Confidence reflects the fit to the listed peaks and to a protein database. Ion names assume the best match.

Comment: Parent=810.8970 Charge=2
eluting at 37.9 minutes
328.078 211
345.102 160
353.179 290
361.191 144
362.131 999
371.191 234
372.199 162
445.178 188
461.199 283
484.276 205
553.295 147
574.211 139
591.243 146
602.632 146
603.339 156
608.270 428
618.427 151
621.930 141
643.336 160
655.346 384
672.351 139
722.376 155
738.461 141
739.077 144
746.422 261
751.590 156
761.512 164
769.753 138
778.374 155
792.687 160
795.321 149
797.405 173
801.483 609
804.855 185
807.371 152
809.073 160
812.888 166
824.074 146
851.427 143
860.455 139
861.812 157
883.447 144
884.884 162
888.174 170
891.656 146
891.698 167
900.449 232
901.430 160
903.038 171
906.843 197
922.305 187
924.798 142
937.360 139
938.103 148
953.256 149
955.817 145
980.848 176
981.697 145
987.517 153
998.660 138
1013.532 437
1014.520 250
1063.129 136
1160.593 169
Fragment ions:
* 362.131 = y_3+
* 461.199 = y_4+
* 608.270 = y_5+
* 778.374 = y_7+
* 371.191 = b_3+
* 484.276 = b_4+
* 672.351 = b_6+
* 900.449 = b_9+
* 1013.532 = b_10+
* 1160.593 = b_11+
* 345.102 = y_3-NH3+
* 591.243 = y_5-NH3+
* 353.179 = b_3-H2O+
* 553.295 = b_5-H2O+
Plausible peptides:
1) ELQLSTGNGLFVNND (very strong, 99%)
Mods: none; Theoretical neutral mass: 1619.7791 Da; Intensity explained: 32%; Precursor neutral mass: 1619.779 Da; Order taken from the database: E1-Q3, S5-T6, G7-N8, N13-D15

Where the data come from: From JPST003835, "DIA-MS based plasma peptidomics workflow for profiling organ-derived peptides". The sample is from Mus musculus. Sample details: material: liver; extract: endogenous peptide extract. No protease was used to prepare these peptides. Mass spectrometer used: timsTOF HT.